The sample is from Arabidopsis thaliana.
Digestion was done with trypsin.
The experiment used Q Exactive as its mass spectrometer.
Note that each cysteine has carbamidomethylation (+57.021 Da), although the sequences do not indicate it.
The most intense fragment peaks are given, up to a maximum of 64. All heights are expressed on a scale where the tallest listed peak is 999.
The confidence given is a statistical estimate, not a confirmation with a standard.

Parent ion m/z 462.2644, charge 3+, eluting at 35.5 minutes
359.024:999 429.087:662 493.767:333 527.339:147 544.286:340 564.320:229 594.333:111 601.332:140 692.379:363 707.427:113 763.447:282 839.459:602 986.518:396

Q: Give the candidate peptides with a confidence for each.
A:
  AILTFFQNFRK (confidence 99%)

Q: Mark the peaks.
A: {"493.767": "y_7(2+)", "544.286": "y_8(2+)", "564.320": "y_4", "692.379": "y_5", "839.459": "y_6", "986.518": "y_7"}